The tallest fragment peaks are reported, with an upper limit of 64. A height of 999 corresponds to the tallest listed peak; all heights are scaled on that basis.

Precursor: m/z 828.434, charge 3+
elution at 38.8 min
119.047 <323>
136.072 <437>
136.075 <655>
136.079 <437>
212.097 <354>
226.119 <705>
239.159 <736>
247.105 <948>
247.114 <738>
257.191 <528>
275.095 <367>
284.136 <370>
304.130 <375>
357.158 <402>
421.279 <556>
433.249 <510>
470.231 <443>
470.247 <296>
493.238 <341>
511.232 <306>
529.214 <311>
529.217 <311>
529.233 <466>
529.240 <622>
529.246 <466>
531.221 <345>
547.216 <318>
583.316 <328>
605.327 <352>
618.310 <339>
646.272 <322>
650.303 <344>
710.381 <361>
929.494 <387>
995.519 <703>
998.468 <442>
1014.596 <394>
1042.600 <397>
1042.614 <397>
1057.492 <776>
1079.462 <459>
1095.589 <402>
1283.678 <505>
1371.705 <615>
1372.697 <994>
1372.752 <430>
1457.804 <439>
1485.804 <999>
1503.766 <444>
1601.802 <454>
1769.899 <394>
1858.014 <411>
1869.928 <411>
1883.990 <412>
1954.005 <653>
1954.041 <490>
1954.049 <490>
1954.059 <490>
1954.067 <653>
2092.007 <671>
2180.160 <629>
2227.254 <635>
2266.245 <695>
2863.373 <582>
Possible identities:
#1 KMRMATPLLMQALPMGALPQGPM (fairly confident, 90%)
Mods: none | Calculated mass: 2482.2755 Da | Intensity explained: 21% | Protein: HLA class II histocompatibility antigen gamma chain (CD74, P04233) | Position in protein: 106-128
Fragment ions: 247.114 (y2), 304.130 (y3), 529.246 (y5), 618.310 (b5), 929.494 (b8), 998.468 (y10), 1014.596 (a9), 1042.600 (b9), 1283.678 (b11-H2O), 1372.752 (b12), 1457.804 (a13), 1485.804 (b13), 2180.160 (b20)

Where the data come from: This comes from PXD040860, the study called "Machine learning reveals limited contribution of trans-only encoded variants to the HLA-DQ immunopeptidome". The specimen is from Homo sapiens. Recorded for this sample: run type: fraction series; strain: IHW09093; material: HLA-homozygous B lymphoblastoid cells; medium: RPMI with 15% fetal bovine serum and sodium pyruvate; extract: HLA-DQ-bound peptides (SPVL3 antibody affinity eluate); fraction: RP-HPLC fraction 27. The analysis was done without digesting the sample with a protease. Recorded on TripleTOF 5600.